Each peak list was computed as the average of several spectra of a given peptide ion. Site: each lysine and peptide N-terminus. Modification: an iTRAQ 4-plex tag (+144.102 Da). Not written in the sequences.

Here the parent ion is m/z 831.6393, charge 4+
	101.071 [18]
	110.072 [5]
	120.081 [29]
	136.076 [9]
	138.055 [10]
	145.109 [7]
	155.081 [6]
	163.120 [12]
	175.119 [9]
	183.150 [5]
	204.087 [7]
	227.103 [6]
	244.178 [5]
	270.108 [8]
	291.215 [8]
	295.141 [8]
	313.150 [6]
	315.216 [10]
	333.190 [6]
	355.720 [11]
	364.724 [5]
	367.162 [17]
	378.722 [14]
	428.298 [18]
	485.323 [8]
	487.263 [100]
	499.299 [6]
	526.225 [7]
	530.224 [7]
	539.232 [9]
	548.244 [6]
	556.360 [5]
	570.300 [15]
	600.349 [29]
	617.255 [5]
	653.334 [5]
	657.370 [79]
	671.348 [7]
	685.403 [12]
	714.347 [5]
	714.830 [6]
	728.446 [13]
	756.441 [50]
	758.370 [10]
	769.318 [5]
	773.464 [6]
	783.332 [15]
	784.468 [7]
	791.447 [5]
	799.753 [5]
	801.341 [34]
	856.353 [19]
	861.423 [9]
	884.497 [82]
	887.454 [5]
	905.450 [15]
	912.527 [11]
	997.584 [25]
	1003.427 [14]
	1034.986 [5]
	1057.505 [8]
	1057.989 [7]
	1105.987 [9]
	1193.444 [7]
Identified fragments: 101.071 = immonium Q; 120.081 = immonium F; 136.076 = immonium Y; 145.109 = intact tag; 155.081 = int PG; 175.119 = y1; 244.178 = b1; 270.108 = int PGD; 313.150 = int PGGT; 315.216 = b2; 333.190 = y3; 367.162 = int PPGD; 428.298 = b3; 485.323 = b4; 487.263 = y5; 530.224 = int PPGDY; 570.300 = y6-H3PO4; 600.349 = b5; 617.255 = int PPGDYS; 657.370 = b6; 671.348 = y7-H3PO4; 714.830 = y14++; 728.446 = a7; 756.441 = b7; 769.318 = y7; 856.353 = y8; 884.497 = b8; 905.450 = y9-H3PO4; 997.584 = b9; 1003.427 = y9
Matches:
  VALGDGVQLPPGDYSTT[Phospho]PGGTLFSTT[Phospho]PGGTR - 0.55
  VALGDGVQLPPGDYS[Phospho]TTPGGTLFSTT[Phospho]PGGTR - 0.20
  VALGDGVQLPPGDYST[Phospho]TPGGTLFSTT[Phospho]PGGTR - 0.10
  VALGDGVQLPPGDY[Phospho]STTPGGTLFSTT[Phospho]PGGTR - 0.05
Species: Mus musculus

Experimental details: The origin of the sample is Mus musculus. The spectra were recorded with HCD fragmentation.